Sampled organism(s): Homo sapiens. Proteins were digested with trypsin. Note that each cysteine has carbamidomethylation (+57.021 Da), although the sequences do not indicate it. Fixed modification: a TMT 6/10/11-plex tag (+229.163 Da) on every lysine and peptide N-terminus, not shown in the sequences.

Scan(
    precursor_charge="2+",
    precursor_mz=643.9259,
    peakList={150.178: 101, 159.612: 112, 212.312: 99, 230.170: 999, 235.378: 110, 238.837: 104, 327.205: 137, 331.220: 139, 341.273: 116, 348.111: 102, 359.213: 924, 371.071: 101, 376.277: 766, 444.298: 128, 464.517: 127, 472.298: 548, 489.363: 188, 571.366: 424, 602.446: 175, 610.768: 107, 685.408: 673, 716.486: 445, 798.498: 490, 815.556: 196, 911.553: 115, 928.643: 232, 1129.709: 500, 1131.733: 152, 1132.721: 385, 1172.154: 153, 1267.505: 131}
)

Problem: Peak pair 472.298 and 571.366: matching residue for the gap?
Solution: Subtraction gives 99.068, which matches the residue mass of valine (V) (99.068).

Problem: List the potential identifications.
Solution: EIVNLLK, probability 0.99

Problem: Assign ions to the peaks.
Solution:
- 230.170: tag ion
- 359.213: b1
- 376.277: y1
- 685.408: b4
- 472.298: b2
- 798.498: b5
- 716.486: y4
- 571.366: b3
- 928.643: y6
- 815.556: y5
- 489.363: y2
- 602.446: y3
- 331.220: a1
- 327.205: int. IVN
- 444.298: a2

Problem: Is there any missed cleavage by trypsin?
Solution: No, none.

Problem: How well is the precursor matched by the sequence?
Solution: m/z calculated: 643.9260. Resulting error: -0.2 ppm.